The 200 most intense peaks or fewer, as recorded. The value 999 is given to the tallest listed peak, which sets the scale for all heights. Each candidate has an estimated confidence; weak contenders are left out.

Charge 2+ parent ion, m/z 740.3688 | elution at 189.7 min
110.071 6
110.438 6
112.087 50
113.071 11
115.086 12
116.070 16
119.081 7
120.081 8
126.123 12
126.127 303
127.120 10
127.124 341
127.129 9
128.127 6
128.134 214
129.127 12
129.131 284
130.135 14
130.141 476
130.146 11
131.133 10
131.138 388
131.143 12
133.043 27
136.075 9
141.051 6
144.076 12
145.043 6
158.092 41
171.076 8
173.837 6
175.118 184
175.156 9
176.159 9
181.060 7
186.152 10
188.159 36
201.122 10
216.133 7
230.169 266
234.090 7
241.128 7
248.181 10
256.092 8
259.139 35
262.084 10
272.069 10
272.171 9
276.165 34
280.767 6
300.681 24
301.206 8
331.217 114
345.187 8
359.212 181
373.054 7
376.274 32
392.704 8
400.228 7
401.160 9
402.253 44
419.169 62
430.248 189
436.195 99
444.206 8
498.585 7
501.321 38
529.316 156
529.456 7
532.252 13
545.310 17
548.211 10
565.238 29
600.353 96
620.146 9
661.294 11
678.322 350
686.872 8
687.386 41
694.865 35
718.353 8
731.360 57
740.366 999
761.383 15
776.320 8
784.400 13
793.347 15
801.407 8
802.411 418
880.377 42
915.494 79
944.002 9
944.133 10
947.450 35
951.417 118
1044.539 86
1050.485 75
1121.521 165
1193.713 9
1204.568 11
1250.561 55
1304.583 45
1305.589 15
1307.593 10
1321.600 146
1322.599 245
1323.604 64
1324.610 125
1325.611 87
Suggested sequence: [TMT6plex]-EAVASDIEC[Carbamidomethyl]TR
Estimated confidence: 99%
Modifications: a TMT 6/10/11-plex tag on the N-terminus and carbamidomethylation on C9; Elemental formula: C57[13C]4H103N16[15N]O23S; Monoisotopic mass: 1478.7238 Da; Precursor mass error: -0.5 ppm; Matched intensity: 82%; Bond coverage: 10 of 10; Protein's organism: Chlamydomonas reinhardtii; Neutral mass: 1478.723 Da; Residues the ladder does not order: none
Peaks accounted for:
| m/z | ion |
|---|---|
| 112.087 | immonium R-NH3 |
| 126.123 | tag reporter |
| 126.127 | tag reporter |
| 127.120 | tag reporter |
| 127.124 | tag reporter |
| 127.129 | tag reporter |
| 128.127 | tag reporter |
| 128.134 | tag reporter |
| 129.127 | tag reporter |
| 129.131 | tag reporter |
| 130.135 | tag reporter |
| 130.141 | tag reporter |
| 130.146 | tag reporter |
| 131.133 | tag reporter |
| 131.138 | tag reporter |
| 131.143 | tag reporter |
| 133.043 | immonium C(cam) |
| 158.092 | y1-NH3 |
| 175.118 | y1 |
| 230.169 | intact tag |
| 234.090 | internal C[Carbamidomethyl]T-CO |
| 259.139 | y2-NH3 |
| 262.084 | internal C[Carbamidomethyl]T |
| 276.165 | y2 |
| 331.217 | a1 |
| 359.212 | b1 |
| 402.253 | a2 |
| 419.169 | y3-NH3 |
| 430.248 | b2 |
| 436.195 | y3 |
| 501.321 | a3 |
| 529.316 | b3 |
| 548.211 | y4-NH3 |
| 565.238 | y4 |
| 600.353 | b4 |
| 661.294 | y5-NH3 |
| 678.322 | y5 |
| 687.386 | b5 |
| 731.360 | precursor-H2O++ |
| 740.366 | precursor++ |
| 776.320 | y6-NH3 |
| 784.400 | b6-H2O |
| 793.347 | y6 |
| 802.411 | b6 |
| 880.377 | y7 |
| 915.494 | b7 |
| 951.417 | y8 |
| 1044.539 | b8 |
| 1050.485 | y9 |
| 1121.521 | y10 |
| 1204.568 | b9 |

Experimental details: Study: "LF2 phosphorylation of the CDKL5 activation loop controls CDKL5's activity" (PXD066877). The biological source of the sample is Chlamydomonas reinhardtii. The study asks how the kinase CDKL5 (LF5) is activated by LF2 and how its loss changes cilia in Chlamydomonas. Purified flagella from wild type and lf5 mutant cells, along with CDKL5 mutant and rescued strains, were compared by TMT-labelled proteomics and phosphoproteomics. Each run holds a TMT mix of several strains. The sample: method: TMT 6-plex, Q Exactive Plus. Protease: trypsin. MS/MS fragmentation: HCD.